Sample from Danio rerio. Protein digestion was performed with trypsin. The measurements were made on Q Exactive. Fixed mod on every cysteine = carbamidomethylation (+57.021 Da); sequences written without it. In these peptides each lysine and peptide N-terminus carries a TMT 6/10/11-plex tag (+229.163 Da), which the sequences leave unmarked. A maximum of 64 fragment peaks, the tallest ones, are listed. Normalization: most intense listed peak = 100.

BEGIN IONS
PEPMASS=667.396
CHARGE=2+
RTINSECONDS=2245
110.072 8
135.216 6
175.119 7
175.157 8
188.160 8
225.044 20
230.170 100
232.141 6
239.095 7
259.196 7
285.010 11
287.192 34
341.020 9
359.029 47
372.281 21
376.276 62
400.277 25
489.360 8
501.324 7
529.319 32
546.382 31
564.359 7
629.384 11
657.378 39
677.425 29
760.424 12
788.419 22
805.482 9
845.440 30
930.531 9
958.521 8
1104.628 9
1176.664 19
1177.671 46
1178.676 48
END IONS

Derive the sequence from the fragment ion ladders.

The precursor ion (m/z 667.396, charge 2+) has a neutral mass of 1332.777 Da.

We read the y series from the C-terminus, starting from water plus a proton (19.018):
y1 376.276: +357.258 = K(+229.16)
y2 489.360: +113.084 = L/I
y3 546.382: +57.022 = G
y4 677.425: +131.043 = M
y5 805.482: +128.057 = Q
What remains between the final y ion and the whole peptide (MH+)? 528.30 = a gap of unknown composition

b-ion ladder, read starting at the N-terminus, from a single proton (1.007):
b1 287.192: +286.185 = G with the terminal +229.16
b2 400.277: +113.085 = L/I
b3 529.319: +129.042 = E
b4 657.378: +128.059 = Q
b5 788.419: +131.041 = M
b6 845.440: +57.021 = G
b7 958.521: +113.081 = L/I
Final b -> MH+ less water: 357.25 = K(+229.16)

Spectrum assigned to GLEQMGLK (calc. 1332.784 Da). The mass differences alone cannot distinguish L from I.

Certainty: 99%
What each peak is: 230.170 = tag ion | 259.196 = a1+ | 287.192 = b1+ | 372.281 = a2+ | 376.276 = y1+ | 400.277 = b2+ | 489.360 = y2+ | 501.324 = a3+ | 529.319 = b3+ | 546.382 = y3+ | 629.384 = a4+ | 657.378 = b4+ | 677.425 = y4+ | 760.424 = a5+ | 788.419 = b5+ | 805.482 = y5+ | 845.440 = b6+ | 930.531 = a7+ | 958.521 = b7+